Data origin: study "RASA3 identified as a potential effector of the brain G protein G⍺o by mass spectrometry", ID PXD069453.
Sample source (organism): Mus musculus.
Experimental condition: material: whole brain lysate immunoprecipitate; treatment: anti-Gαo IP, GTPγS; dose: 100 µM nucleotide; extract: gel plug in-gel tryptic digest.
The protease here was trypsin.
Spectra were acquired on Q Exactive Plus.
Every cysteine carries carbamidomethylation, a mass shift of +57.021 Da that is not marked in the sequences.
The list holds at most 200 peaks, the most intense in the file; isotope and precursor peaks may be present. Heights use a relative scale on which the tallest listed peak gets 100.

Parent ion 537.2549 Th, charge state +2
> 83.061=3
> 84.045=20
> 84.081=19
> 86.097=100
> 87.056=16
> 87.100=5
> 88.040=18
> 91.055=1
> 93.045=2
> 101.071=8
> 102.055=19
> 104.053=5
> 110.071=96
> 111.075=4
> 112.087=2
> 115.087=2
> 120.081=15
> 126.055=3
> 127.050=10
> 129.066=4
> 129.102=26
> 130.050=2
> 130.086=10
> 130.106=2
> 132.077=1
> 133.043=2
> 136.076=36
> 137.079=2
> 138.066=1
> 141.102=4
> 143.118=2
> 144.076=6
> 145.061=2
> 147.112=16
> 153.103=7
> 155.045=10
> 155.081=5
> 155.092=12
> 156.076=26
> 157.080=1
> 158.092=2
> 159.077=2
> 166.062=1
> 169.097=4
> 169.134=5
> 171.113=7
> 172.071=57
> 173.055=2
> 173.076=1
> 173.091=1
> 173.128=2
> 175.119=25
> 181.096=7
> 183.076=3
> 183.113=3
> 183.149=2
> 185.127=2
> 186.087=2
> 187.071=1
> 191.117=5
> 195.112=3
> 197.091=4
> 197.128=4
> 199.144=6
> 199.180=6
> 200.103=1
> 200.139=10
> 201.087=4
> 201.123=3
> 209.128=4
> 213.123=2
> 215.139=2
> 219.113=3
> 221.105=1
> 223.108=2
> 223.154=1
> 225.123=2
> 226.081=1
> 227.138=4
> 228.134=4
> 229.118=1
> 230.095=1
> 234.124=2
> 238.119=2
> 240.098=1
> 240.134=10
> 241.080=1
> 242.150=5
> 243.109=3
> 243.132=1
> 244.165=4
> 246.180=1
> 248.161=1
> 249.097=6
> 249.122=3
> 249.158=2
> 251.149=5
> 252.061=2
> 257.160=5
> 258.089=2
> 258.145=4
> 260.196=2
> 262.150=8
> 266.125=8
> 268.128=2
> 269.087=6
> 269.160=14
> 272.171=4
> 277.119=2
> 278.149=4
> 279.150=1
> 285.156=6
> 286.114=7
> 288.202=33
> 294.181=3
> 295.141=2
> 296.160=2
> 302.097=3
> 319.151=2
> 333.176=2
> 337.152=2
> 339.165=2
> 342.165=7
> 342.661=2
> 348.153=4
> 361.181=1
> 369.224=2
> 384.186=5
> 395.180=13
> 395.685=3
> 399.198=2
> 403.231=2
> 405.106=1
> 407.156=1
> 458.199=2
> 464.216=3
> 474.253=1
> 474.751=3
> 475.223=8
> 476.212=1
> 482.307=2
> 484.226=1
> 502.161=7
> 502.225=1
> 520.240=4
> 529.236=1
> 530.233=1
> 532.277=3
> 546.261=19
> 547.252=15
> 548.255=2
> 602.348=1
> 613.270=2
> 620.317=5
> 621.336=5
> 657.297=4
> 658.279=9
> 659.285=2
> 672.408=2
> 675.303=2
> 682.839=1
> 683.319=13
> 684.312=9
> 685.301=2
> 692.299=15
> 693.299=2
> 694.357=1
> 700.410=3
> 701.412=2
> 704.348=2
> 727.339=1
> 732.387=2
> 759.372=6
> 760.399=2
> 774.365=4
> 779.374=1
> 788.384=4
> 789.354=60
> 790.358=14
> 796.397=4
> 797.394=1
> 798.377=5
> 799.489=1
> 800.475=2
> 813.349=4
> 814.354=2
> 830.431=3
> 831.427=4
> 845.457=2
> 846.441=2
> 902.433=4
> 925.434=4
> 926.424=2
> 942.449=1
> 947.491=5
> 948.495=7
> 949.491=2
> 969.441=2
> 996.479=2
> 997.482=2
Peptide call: GNLPCEDLR
Certainty: confident, 99%
Not ruled out: none
Calculated mass: 1072.4971 Da | Precursor error: -1.8 ppm | Matched intensity: 36% | Cleavages seen: 7 of 8 | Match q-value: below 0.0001 | Protein's organism: Mus musculus | Precursor neutral mass: 1072.495 Da | Stretches of unproven order: G1-N2
Assigned peaks: imm E-H2O 84.05; imm L/I 86.10; imm N 87.06; imm L/I M+1 87.10; imm D 88.04; imm E 102.06; imm R-NH3 112.09; imm C(cam) 133.04; a2+ 144.08; b2-NH3+ 155.05; y1-NH3+ 158.09; b2+ 172.07; b2+ M+1 173.08; y1+ 175.12; a3+ 257.16; b3-NH3+ 268.13; b3+ 285.16; y2+ 288.20; y6++ 395.18; y6++ M+1 395.69; y3+ 403.23; internal CED 405.11; internal PCED 502.16; y4+ 532.28; y5+ 692.30; y5+ M+1 693.30; y6+ 789.35; y6+ M+1 790.36; y7+ 902.43